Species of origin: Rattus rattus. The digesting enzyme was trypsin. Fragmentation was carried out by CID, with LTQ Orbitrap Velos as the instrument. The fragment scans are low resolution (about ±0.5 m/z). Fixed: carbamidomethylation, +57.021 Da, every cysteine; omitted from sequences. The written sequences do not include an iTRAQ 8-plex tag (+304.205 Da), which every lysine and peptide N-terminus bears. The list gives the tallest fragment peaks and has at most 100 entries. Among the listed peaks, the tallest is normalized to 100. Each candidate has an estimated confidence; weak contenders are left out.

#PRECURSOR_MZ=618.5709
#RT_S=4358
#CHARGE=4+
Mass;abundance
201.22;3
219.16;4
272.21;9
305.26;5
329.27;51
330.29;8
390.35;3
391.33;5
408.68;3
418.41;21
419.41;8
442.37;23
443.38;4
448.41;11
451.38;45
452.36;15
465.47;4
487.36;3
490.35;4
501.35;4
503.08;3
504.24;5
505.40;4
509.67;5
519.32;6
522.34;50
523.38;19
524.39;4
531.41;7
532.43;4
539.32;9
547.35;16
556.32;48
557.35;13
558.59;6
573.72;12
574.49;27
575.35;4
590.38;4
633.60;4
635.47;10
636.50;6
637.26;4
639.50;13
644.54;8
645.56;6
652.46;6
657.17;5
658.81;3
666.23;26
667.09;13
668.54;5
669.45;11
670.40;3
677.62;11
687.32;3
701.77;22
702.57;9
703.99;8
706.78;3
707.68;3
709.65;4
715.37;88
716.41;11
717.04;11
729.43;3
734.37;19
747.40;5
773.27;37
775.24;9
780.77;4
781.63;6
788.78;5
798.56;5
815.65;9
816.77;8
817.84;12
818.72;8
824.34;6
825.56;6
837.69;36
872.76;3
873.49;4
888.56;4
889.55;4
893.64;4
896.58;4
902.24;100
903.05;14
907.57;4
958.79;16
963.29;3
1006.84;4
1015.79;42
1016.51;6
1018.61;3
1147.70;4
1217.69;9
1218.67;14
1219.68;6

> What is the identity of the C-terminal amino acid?
Arginine, R.

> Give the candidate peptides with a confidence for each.
IEYDAYRTDLEELNLGPR 99%

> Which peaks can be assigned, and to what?
902.24 = b12++, 329.27 = y3, 556.32 = y5, 1015.79 = b14++, 773.27 = b10++, 837.69 = b11++, 442.37 = y4, 418.41 = b1, 958.79 = b13++, 547.35 = b2, 557.35 = y5 isotope, 669.45 = y6, 539.32 = y5-NH3, 272.21 = y2, 419.41 = b1 isotope, 652.46 = y6-NH3, 825.56 = b4, 798.56 = y7, 443.38 = y4 isotope, 896.58 = b5, 670.40 = y6 isotope, 390.35 = a1